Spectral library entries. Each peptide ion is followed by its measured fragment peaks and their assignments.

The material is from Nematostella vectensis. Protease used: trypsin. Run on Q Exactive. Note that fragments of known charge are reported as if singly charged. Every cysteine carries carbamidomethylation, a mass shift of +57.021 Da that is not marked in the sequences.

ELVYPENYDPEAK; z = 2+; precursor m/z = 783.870
mz=110.072 int=255
mz=120.081 int=76
mz=129.102 int=165 (y(1)-H2O)
mz=130.086 int=77 (y(1)-NH3)
mz=136.076 int=283 (imm Y)
mz=147.113 int=71 (y(1))
mz=175.119 int=137
mz=215.139 int=361 (a(2))
mz=218.150 int=133 (y(2))
mz=221.128 int=73
mz=225.123 int=86 (b(2)-H2O)
mz=227.102 int=80 (int. PE)
mz=243.134 int=677 (b(2))
mz=266.124 int=77
mz=296.196 int=67
mz=324.192 int=110 (b(3)-H2O)
mz=342.201 int=317 (b(3))
mz=362.182 int=76
mz=380.195 int=138
mz=390.183 int=118
mz=444.245 int=594 (y(4))
mz=508.257 int=65
mz=619.234 int=155 (int. PENYD)
mz=663.861 int=141
mz=691.377 int=216
mz=739.418 int=65
mz=740.422 int=735
mz=765.398 int=86
mz=766.401 int=343
mz=775.926 int=81
mz=836.377 int=93 (y(7))
mz=861.484 int=129
mz=974.571 int=64
mz=1061.601 int=131
mz=1062.474 int=1000 (y(9))
mz=1225.530 int=100 (y(10))
mz=1225.544 int=183
mz=1327.560 int=148
mz=1464.616 int=119
mz=1834.803 int=77
Estimated confidence: firm